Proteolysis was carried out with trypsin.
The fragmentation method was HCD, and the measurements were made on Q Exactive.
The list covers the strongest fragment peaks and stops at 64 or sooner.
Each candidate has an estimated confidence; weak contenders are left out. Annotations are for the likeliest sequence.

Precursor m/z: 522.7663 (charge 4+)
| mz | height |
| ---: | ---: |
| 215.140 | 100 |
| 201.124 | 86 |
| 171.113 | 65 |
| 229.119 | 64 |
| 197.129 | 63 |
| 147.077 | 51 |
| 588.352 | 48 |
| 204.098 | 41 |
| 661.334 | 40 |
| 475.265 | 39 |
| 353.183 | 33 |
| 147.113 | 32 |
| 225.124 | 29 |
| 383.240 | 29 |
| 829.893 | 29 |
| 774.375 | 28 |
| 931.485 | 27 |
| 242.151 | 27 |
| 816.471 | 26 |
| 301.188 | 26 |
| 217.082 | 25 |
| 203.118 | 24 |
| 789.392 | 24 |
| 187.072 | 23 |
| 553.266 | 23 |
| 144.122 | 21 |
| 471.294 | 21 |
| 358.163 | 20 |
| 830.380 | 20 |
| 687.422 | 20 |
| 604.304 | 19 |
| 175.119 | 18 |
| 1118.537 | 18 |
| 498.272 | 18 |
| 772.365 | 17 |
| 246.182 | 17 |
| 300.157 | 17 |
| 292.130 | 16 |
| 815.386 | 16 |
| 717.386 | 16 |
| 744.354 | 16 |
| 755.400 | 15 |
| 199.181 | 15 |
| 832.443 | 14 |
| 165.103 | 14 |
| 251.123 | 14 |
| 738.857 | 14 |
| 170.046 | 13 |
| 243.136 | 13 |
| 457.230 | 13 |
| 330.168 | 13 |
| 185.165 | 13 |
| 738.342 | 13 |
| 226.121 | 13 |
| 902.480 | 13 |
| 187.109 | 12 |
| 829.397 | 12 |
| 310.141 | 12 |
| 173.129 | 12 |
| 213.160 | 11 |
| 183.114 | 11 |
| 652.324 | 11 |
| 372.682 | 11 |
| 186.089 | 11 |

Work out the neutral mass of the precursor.
It comes to 2087.036 Da, via (m/z − 1.00728) × 4.

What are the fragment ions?
ion	m/z
y1	147.113
b2	171.113
y2	246.182
b3	300.157
internal SEL	330.168
y3	383.240
y4	498.272
y5	661.334
y12^2	738.857
y6-NH3	772.365
y13^2	774.375
y6	789.392
y14-H2O^2	829.397
y14-NH3^2	829.893
y7	902.480

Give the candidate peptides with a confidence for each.
AVEIQADDKSELQYDHVK
ID confidence: 0.99

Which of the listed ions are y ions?
y1, y2, y3, y4, y5, y6, y7, y12 and y13.